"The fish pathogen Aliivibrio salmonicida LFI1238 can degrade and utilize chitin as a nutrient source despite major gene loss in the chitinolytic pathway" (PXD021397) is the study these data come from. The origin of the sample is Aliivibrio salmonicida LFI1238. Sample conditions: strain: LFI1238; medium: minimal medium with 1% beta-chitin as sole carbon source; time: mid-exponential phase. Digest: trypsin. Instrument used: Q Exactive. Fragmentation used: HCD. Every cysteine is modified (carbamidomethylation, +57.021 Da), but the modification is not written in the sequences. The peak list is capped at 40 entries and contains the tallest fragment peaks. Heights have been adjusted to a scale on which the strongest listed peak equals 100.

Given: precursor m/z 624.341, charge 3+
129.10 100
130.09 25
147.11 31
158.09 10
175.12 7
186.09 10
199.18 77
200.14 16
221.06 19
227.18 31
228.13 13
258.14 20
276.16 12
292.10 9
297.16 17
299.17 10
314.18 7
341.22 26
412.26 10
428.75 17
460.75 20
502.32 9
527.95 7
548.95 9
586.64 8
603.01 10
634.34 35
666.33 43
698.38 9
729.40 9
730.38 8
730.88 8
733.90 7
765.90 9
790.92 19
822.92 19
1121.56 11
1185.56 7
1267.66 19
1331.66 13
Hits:
1) LLNAKPAQDM[+15.9949]RDLLEK (0.99)
Mods: oxidation on M10; Explained intensity: 91%; Bond coverage: 9 of 15; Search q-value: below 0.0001
What each peak is:
- 129.10: y1-H2O
- 130.09: y1-NH3
- 147.11: y1
- 158.09: internal NA-CO
- 186.09: internal NA
- 199.18: a2
- 200.14: internal AK
- 227.18: b2
- 228.13: internal LN
- 258.14: y2-H2O
- 276.16: y2
- 297.16: internal PAQ
- 299.17: internal LNA
- 314.18: internal NAK
- 341.22: b3
- 412.26: b4
- 428.75: y7-CH4SO++
- 460.75: y7++
- 502.32: y4
- 548.95: y14+++
- 586.64: y15+++
- 603.01: prec-CH4SO+++
- 634.34: y11-CH4SO++
- 666.33: y11++
- 698.38: y12-CH4SO++
- 730.38: y12++
- 730.88: y12++ isotope
- 733.90: y13-CH4SO++
- 765.90: y13++
- 790.92: y14-CH4SO++
- 822.92: y14++
- 1267.66: y11-CH4SO
- 1331.66: y11